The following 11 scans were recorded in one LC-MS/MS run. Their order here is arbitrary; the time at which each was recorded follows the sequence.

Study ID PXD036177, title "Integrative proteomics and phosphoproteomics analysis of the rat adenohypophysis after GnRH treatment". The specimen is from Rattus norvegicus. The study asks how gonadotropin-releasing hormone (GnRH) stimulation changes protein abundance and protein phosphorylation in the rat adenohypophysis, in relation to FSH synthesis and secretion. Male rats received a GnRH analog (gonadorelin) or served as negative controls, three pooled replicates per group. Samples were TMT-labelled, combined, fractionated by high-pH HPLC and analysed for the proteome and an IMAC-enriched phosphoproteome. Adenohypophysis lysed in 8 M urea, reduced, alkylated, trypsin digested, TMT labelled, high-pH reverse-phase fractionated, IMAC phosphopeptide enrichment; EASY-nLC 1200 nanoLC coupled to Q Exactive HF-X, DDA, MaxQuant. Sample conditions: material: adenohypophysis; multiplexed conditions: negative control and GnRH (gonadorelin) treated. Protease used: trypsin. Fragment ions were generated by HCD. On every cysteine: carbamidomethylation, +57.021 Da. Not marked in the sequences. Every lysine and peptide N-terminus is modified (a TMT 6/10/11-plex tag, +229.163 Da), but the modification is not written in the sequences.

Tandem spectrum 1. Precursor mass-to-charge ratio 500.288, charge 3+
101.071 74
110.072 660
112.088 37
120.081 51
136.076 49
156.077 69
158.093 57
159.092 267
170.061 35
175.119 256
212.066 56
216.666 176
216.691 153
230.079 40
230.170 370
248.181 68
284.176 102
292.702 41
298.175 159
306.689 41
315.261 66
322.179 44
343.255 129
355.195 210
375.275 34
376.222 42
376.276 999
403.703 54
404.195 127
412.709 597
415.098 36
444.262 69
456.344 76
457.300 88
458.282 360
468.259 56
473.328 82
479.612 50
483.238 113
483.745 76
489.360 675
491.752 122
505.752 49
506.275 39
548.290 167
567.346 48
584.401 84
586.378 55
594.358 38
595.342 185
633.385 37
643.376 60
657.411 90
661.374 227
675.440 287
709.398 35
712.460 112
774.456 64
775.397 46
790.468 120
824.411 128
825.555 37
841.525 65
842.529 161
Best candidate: LN(deam)HNDWIK - 99%
What each peak is:
* 110.072 = immonium H
* 159.092 = immonium W
* 230.079 = internal ND
* 230.170 = whole tag
* 298.175 = b3^2+
* 315.261 = a1
* 343.255 = b1
* 355.195 = b4^2+
* 376.276 = y1
* 403.703 = b5-H2O^2+
* 404.195 = b5-NH3^2+
* 412.709 = b5^2+
* 458.282 = b2
* 489.360 = y2
* 505.752 = b6^2+
* 567.346 = a3
* 595.342 = b3
* 675.440 = y3
* 790.468 = y4
* 824.411 = b5
RT (min): 35.0

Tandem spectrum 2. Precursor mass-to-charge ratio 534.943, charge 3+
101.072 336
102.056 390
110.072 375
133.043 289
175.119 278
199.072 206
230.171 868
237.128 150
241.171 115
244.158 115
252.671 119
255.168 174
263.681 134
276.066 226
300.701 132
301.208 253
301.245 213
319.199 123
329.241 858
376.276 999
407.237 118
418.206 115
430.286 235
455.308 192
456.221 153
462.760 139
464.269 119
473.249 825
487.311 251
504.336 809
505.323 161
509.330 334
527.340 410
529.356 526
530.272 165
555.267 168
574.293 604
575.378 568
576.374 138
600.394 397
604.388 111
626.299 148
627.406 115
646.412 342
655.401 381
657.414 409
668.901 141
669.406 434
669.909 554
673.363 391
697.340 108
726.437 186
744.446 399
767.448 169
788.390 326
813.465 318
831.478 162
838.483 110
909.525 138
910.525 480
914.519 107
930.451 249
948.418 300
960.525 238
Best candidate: VPTQCDVTPNSR - 99%
What each peak is:
* 101.072 = immonium Q
* 133.043 = immonium C(cam)
* 175.119 = y1
* 230.171 = whole tag
* 237.128 = y4^2+
* 301.245 = a1
* 329.241 = b1
* 456.221 = y4-NH3
* 473.249 = y4
* 509.330 = b3-H2O
* 527.340 = b3
* 574.293 = y5
* 627.406 = a4
* 655.401 = b4
* 673.363 = y6
* 788.390 = y7
* 930.451 = b6
* 948.418 = y8
RT (min): 21.3

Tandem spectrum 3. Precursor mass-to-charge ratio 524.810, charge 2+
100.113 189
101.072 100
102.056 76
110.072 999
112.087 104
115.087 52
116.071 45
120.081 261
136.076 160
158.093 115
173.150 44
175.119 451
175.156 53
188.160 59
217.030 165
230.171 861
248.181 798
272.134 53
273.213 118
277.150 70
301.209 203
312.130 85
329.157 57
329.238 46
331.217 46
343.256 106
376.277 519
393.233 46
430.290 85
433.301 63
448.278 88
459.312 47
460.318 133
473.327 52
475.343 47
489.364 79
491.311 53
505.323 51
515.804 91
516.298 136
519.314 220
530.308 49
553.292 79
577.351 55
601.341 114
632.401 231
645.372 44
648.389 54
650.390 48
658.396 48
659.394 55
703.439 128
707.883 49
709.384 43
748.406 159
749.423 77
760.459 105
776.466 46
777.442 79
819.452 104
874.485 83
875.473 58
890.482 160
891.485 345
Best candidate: AFALAGNR - 99%
What each peak is:
* 112.087 = immonium R-NH3
* 120.081 = immonium F
* 158.093 = y1-NH3
* 175.119 = y1
* 230.171 = whole tag
* 272.134 = y2-NH3
* 273.213 = a1
* 301.209 = b1
* 329.157 = y3-NH3
* 448.278 = b2
* 515.804 = precursor-H2O^2+
* 516.298 = precursor-NH3^2+
* 519.314 = b3
* 530.308 = y5
* 601.341 = y6
* 632.401 = b4
* 703.439 = b5
* 748.406 = y7
* 760.459 = b6
RT (min): 29.6

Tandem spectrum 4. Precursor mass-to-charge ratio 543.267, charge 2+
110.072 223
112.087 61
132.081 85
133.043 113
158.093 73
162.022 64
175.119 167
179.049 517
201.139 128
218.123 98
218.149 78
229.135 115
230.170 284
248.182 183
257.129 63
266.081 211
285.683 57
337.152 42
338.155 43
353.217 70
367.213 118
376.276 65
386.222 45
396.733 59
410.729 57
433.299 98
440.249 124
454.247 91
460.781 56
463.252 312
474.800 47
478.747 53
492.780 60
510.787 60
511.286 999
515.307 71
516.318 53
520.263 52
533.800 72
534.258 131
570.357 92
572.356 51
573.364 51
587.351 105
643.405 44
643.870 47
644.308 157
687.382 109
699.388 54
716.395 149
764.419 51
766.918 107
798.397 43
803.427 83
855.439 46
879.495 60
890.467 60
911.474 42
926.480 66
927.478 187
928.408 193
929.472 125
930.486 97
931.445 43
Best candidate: RFAESSC - 85%
What each peak is:
* 112.087 = immonium R-NH3
* 133.043 = immonium C(cam)
* 179.049 = y1
* 230.170 = whole tag
* 266.081 = y2
* 367.213 = b4^2+
* 410.729 = b5^2+
* 454.247 = b6^2+
* 516.318 = b2-NH3
* 534.258 = precursor-H2O^2+
* 587.351 = b3-NH3
* 716.395 = b4-NH3
* 803.427 = b5-NH3
RT (min): 13.8

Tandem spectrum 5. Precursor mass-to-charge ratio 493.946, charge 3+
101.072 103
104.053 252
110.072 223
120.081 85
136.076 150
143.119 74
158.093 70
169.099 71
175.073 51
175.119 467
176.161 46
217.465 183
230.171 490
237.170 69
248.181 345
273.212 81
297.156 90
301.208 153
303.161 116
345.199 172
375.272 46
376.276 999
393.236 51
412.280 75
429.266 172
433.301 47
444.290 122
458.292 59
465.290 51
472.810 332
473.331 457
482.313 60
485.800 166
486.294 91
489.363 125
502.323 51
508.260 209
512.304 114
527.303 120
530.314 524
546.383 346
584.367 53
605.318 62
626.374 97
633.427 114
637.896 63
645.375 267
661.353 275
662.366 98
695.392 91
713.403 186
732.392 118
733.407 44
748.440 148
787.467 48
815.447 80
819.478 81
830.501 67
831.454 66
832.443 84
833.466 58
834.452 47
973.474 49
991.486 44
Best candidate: AQTMAN(deam)SGIK - 98%
What each peak is:
* 101.072 = immonium Q
* 104.053 = immonium M
* 230.171 = whole tag
* 273.212 = a1
* 301.208 = b1
* 376.276 = y1
* 429.266 = b2
* 489.363 = y2
* 502.323 = a3
* 512.304 = b3-H2O
* 530.314 = b3
* 546.383 = y3
* 661.353 = b4
* 732.392 = b5
* 748.440 = y5
* 819.478 = y6
RT (min): 24.4

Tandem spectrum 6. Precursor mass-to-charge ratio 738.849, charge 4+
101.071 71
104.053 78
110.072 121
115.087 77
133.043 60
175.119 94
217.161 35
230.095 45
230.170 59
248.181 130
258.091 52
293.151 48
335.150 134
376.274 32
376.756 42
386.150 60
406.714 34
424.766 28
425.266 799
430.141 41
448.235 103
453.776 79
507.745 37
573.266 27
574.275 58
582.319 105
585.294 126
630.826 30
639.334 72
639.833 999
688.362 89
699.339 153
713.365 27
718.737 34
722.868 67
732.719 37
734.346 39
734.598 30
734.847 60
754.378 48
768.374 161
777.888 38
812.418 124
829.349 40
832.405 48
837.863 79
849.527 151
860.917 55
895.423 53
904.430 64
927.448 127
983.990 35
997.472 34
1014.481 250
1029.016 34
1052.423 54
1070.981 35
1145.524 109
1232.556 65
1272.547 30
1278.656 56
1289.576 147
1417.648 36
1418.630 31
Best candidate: KFN(deam)GPCDPCQGSMSDLNHICR - 99%
What each peak is:
* 101.071 = immonium Q
* 104.053 = immonium M
* 110.072 = immonium H
* 133.043 = immonium C(cam)
* 175.119 = y1
* 230.095 = internal PC-CO
* 230.170 = whole tag
* 258.091 = internal PC
* 293.151 = y4^2+
* 335.150 = y2
* 386.150 = internal PCQ
* 406.714 = y6^2+
* 425.266 = b3^2+
* 430.141 = internal N(deam)GPC
* 448.235 = y3
* 453.776 = b4^2+
* 507.745 = y8^2+
* 573.266 = y9^2+
* 582.319 = b6^2+
* 585.294 = y4
* 630.826 = b7-H2O^2+
* 639.833 = b7^2+
* 688.362 = b8^2+
* 699.339 = y5
* 734.346 = precursor-H2O^4+
* 734.598 = precursor-NH3^4+
* 734.847 = precursor-NH3^4+ iso1
* 768.374 = b9^2+
* 812.418 = y6
* 829.349 = y14-NH3^2+
* 832.405 = b10^2+
* 837.863 = y14^2+
* 849.527 = b3
* 860.917 = b11^2+
* 895.423 = b12-H2O^2+
* 904.430 = b12^2+
* 927.448 = y7
* 1014.481 = y8
* 1052.423 = y18^2+
* 1070.981 = b15^2+
* 1145.524 = y9
* 1232.556 = y10
* 1272.547 = y11-NH3
* 1278.656 = b7
* 1289.576 = y11
RT (min): 32.9

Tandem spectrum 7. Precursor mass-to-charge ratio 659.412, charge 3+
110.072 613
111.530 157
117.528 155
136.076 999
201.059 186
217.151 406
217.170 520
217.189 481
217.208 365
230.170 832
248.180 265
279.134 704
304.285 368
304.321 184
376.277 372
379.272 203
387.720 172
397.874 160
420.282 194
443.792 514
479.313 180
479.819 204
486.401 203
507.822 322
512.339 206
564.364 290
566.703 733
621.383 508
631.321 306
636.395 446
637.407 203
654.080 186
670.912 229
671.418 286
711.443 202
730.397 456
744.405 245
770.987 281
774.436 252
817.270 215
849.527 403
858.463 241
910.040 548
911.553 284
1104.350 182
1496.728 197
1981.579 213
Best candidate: KAVEAGLNVKPY - 99%
What each peak is:
* 136.076 = immonium Y
* 230.170 = whole tag
* 279.134 = y2
* 379.272 = b3^2+
* 443.792 = b4^2+
* 479.313 = b5^2+
* 479.819 = b5^2+ iso1
* 507.822 = b6^2+
* 564.364 = b7^2+
* 621.383 = b8^2+
* 636.395 = y3
* 670.912 = b9^2+
* 671.418 = b9^2+ iso1
RT (min): 36.3

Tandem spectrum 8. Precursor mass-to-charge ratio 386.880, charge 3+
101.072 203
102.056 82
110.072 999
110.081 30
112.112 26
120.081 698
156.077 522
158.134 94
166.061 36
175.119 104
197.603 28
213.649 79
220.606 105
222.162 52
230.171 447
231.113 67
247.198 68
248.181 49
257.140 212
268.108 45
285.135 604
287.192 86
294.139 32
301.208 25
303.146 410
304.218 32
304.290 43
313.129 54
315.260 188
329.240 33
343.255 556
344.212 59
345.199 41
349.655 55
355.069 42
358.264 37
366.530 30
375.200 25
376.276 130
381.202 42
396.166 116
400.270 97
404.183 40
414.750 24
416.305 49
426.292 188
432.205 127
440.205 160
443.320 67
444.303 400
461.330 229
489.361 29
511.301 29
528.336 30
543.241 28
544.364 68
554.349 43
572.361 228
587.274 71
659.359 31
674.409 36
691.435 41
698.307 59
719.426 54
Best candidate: LTQFHFH - 99%
What each peak is:
* 101.072 = immonium Q
* 110.072 = immonium H
* 120.081 = immonium F
* 156.077 = y1
* 220.606 = y3^2+
* 230.171 = whole tag
* 285.135 = y2-H2O
* 294.139 = y4^2+
* 303.146 = y2
* 315.260 = a1
* 343.255 = b1
* 349.655 = y5-NH3^2+
* 381.202 = precursor-NH3^3+
* 416.305 = a2
* 426.292 = b2-H2O
* 432.205 = internal FHF
* 440.205 = y3
* 444.303 = b2
* 544.364 = a3
* 554.349 = b3-H2O
* 572.361 = b3
* 587.274 = y4
* 691.435 = a4
* 698.307 = y5-NH3
* 719.426 = b4
RT (min): 34.6

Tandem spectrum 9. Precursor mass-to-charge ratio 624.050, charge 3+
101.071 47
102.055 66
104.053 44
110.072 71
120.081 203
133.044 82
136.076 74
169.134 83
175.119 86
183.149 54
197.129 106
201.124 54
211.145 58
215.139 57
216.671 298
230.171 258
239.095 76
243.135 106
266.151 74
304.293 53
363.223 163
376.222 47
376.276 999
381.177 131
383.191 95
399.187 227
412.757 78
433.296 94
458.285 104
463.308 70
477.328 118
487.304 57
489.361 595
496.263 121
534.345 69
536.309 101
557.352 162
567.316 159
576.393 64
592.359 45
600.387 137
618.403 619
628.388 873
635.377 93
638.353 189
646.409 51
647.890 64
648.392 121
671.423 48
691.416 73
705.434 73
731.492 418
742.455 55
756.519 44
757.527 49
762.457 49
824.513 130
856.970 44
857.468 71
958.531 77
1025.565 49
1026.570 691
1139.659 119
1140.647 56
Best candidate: LN(deam)VAPVSDIIEIK - 98%
What each peak is:
* 102.055 = immonium E
* 169.134 = internal PV-CO
* 197.129 = internal PV
* 215.139 = internal IE-CO
* 230.171 = whole tag
* 243.135 = internal IE
* 376.276 = y1
* 383.191 = internal N(deam)VAP
* 399.187 = internal PVSD
* 458.285 = b2
* 489.361 = y2
* 557.352 = b3
* 600.387 = y3-H2O
* 618.403 = y3
* 628.388 = b4
* 648.392 = y10-H2O^2+
* 731.492 = y4
* 824.513 = b6
* 1026.570 = b8
* 1139.659 = b9
RT (min): 50.9

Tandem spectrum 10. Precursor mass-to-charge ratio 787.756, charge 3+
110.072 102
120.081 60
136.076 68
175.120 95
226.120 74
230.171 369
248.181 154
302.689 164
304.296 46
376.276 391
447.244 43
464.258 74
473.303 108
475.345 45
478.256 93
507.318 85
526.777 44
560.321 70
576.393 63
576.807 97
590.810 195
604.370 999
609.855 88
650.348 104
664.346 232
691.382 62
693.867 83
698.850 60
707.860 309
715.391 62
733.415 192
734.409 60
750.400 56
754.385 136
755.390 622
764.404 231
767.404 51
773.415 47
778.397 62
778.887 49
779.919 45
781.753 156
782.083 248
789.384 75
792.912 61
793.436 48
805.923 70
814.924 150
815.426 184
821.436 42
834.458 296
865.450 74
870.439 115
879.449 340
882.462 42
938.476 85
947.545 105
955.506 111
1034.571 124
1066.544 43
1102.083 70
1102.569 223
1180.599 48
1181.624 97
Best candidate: SRPPCQPQFSLTEPMK - 99%
What each peak is:
* 120.081 = immonium F
* 226.120 = internal QP
* 230.171 = whole tag
* 302.689 = y3^2+
* 376.276 = y1
* 473.303 = b2
* 478.256 = b6^2+
* 507.318 = y2
* 526.777 = b7^2+
* 590.810 = b8^2+
* 604.370 = y3
* 664.346 = b9^2+
* 698.850 = b10-H2O^2+
* 707.860 = b10^2+
* 715.391 = y4-H2O
* 733.415 = y4
* 755.390 = b11-H2O^2+
* 764.404 = b11^2+
* 781.753 = precursor-H2O^3+
* 782.083 = precursor-NH3^3+
* 805.923 = b12-H2O^2+
* 814.924 = b12^2+
* 815.426 = b12^2+ iso1
* 834.458 = y5
* 870.439 = b13-H2O^2+
* 879.449 = b13^2+
* 938.476 = b6-NH3
* 947.545 = y6
* 955.506 = b6
* 1034.571 = y7
* 1180.599 = b8
RT (min): 37.3

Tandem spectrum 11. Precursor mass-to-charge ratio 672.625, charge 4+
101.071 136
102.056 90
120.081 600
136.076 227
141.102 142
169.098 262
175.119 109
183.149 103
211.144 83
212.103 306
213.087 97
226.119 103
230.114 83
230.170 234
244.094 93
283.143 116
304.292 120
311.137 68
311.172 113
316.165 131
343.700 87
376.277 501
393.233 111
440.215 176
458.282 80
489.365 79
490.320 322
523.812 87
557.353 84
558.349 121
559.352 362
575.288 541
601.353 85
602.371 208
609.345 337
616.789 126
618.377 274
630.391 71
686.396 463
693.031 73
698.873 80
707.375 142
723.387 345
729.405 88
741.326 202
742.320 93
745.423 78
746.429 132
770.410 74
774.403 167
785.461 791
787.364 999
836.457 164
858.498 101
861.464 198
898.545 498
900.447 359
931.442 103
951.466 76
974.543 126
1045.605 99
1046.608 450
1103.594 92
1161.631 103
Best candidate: DIVEVLFTQPNVELN(deam)QQNK - 98%
What each peak is:
* 101.071 = immonium Q
* 102.056 = immonium E
* 120.081 = immonium F
* 230.170 = whole tag
* 311.172 = internal PNV
* 376.277 = y1
* 440.215 = internal PNVE
* 458.282 = b2
* 490.320 = y2
* 557.353 = b3
* 601.353 = y3-NH3
* 618.377 = y3
* 686.396 = b4
* 698.873 = y10-NH3^2+
* 707.375 = y10^2+
* 729.405 = y4-NH3
* 746.429 = y4
* 785.461 = b5
* 861.464 = y5
* 898.545 = b6
* 974.543 = y6
* 1045.605 = b7
* 1103.594 = y7
RT (min): 52.3